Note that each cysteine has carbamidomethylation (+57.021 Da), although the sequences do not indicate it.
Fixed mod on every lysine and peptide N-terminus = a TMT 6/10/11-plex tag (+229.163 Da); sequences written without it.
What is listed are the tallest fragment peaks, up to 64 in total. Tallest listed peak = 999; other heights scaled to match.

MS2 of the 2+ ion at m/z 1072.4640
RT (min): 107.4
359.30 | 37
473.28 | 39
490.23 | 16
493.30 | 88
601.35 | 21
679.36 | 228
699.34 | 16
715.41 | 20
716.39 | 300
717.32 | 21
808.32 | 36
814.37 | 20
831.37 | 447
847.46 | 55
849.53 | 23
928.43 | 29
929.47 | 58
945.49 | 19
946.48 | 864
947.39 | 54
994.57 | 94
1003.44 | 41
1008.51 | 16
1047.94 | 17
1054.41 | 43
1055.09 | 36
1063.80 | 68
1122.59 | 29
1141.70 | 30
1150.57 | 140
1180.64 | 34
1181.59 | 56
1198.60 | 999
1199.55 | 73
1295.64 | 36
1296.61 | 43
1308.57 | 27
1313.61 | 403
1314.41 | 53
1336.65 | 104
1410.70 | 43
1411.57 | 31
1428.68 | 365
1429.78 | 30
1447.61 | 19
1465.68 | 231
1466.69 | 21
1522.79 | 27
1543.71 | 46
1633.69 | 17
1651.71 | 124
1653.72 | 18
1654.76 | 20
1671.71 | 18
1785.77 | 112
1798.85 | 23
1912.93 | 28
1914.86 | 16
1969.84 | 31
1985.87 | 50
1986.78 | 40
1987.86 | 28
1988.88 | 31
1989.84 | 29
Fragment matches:
y4: 493.30
y6 +GE: 679.36
y7 +E: 808.32
y8 +W: 994.57
y9 +F: 1141.70
y10 +G: 1198.60
y11 +D: 1313.61
y12 +D: 1428.68
y13 +D: 1543.71
y14 +Q: 1671.71
y15 +N: 1785.77
b1 +E: 359.30
b2 +N: 473.28
b3 +Q: 601.35
b4 +D: 716.39
b5 +D: 831.37
b6 +D: 946.48
b7 +G: 1003.44
b8 +F: 1150.57
b9 +W: 1336.65
b10 +E: 1465.68
b11 +G: 1522.79
b12 +E: 1651.71
b13 +F: 1798.85
b14 +N: 1912.93
b15 +G: 1969.84
y10-H2O: 1180.64
y10-NH3: 1181.59
y11-H2O: 1295.64
y11-NH3: 1296.61
y12-H2O: 1410.70
y14-H2O: 1653.72
y14-NH3: 1654.76
b4-NH3: 699.34
b5-NH3: 814.37
b6-H2O: 928.43
b6-NH3: 929.47
b10-H2O: 1447.61
b12-H2O: 1633.69
a8: 1122.59
a9: 1308.57
b4 M+1: 717.32
b6 M+1: 947.39
y10 M+1: 1199.55
y11 M+1: 1314.41
y12 M+1: 1429.78
b10 M+1: 1466.69
Peptide call: ENQDDDGFWEGEFNGR
Conf.: 99%
PTMs: only the fixed ones; Precursor error: +2.5 ppm; Cleavages seen: 15 of 15; From protein: F-BAR and double SH3 domains protein 2 (FCHSD2, O94868); Order taken from the database: none

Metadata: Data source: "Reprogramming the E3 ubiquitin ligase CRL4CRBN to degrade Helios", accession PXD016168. The sample derives from Homo sapiens. Sample conditions: run type: fraction series; strain: Jurkat; material: cells; health: T-cell acute lymphoblastic leukemia cell line; time: 4 hours; tmt channels: vehicle (DMSO) x3, ALV1 1 µM, ALV2 1 µM; fraction: 13. Enzyme used for proteolysis: trypsin. The fragmentation method was CID, and the measurements were made on Orbitrap Fusion Lumos. Fragment m/z values are accurate only to about 0.5.